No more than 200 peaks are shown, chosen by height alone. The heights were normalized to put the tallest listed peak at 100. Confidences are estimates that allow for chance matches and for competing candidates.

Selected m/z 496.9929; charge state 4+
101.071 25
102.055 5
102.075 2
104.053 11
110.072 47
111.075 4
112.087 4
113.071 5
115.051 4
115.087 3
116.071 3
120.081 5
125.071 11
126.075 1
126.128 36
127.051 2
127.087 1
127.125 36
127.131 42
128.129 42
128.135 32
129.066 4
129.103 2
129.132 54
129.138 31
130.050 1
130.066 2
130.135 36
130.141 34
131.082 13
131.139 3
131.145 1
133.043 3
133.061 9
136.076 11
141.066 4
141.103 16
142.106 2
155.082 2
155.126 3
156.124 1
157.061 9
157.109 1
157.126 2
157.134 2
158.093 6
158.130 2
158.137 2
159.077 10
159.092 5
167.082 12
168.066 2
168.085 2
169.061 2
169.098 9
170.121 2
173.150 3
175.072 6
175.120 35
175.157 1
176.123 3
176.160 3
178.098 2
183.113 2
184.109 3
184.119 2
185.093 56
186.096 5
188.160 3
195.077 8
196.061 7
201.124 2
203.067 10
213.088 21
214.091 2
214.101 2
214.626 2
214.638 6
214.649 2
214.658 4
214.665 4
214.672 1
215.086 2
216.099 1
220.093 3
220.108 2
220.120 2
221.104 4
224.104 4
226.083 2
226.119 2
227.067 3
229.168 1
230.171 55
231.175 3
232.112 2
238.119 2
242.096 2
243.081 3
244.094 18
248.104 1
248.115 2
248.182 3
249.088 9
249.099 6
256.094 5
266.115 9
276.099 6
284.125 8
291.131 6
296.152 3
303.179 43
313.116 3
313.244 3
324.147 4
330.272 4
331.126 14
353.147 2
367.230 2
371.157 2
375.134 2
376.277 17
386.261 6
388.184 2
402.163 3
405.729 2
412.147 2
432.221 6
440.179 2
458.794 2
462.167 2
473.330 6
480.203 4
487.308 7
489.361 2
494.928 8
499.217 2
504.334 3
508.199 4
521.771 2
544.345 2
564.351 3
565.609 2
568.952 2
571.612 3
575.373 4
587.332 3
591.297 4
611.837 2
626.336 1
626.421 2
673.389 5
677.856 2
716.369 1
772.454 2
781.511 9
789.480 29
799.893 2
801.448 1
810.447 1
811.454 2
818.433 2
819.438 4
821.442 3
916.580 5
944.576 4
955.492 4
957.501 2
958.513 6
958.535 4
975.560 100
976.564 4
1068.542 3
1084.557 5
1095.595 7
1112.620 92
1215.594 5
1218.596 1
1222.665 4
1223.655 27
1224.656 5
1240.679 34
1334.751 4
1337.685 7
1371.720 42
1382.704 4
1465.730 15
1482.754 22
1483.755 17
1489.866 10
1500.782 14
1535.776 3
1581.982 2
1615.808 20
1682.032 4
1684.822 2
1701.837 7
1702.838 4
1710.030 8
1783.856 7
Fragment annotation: 101.071 imm(Q), 102.055 imm(E), 102.075 imm(Q) 13C, 104.053 imm(M), 110.072 imm(H), 111.075 imm(H) 13C, 112.087 imm(R-NH3), 126.128 tag reporter, 127.125 tag reporter, 127.131 tag reporter, 128.129 tag reporter, 128.135 tag reporter, 129.132 tag reporter, 129.138 tag reporter, 130.135 tag reporter, 130.141 tag reporter, 131.082 int AS-CO, 131.139 tag reporter, 131.145 tag reporter, 141.066 int AS-H2O, 141.103 int PA-CO, 142.106 int PA-CO 13C, 157.109 y1-H2O, 158.093 y1-NH3, 159.077 int AS, 159.092 imm(W), 169.098 int PA, 175.072 int SD-CO, 175.120 y1, 176.123 y1 13C, 185.093 a2, 186.096 a2 13C, 195.077 b2-H2O, 203.067 int SD, 213.088 b2, 214.091 b2 13C, 216.099 int DQ-CO, 230.171 whole tag, 231.175 whole tag 13C, 244.094 int DQ, 266.115 b3-H2O, 284.125 b3, 296.152 int HW-CO, 303.179 y2, 313.116 int SDQ-H2O, 324.147 int HW, 331.126 int SDQ, 353.147 b4-H2O, 371.157 b4, 375.134 int DQM, 402.163 int ASDQ, 432.221 y3, 462.167 int SDQM, 487.308 int K[TMT6plex]E, 499.217 int PASDQ, 544.345 int WK[TMT6plex], 611.837 y7-H2O 2+, 673.389 int WK[TMT6plex]E, 677.856 y8-NH3 2+, 772.454 y4-NH3, 789.480 y4, 801.448 int WK[TMT6plex]EQ, 810.447 int HWK[TMT6plex]E, 958.535 y5-NH3, 975.560 y5, 976.564 y5 13C, 1095.595 y6-NH3, 1112.620 y6, 1222.665 y7-H2O, 1223.655 y7-NH3, 1224.656 y7-NH3 13C, 1240.679 y7, 1371.720 y8, 1482.754 y9-NH3, 1483.755 y9-NH3 13C, 1684.822 y11-NH3, 1701.837 y11, 1702.838 y11 13C
Sequence: DPASDQMQHWK[TMT6plex]EQR, 99%
Modified residues: a TMT 6/10/11-plex tag on K11 | Theoretical neutral mass: 1983.9424 Da | Error: +0.0 ppm | Explained intensity: 73% | Backbone bonds with an ion: 11 of 13 | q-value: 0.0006 | Protein: Catalase (CAT, P04040) | Species: Homo sapiens | Neutral mass: 1983.942 Da

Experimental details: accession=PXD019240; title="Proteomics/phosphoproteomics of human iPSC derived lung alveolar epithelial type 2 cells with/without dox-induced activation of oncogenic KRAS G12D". This one is from Homo sapiens. Conditions of this sample: strain: iPSC line with NKX2-1 GFP and SFTPC tdTomato reporters; material: iPSC-derived alveolar epithelial type 2 cells; genotype: doxycycline-inducible KRAS G12D in AAVS1; extract: whole proteome; tmt mix: doxycycline vs vehicle. Digestion was done with trypsin. Spectrometer: Q Exactive HF-X. Where isotope peaks gave a fragment's charge, it was converted to its singly charged m/z.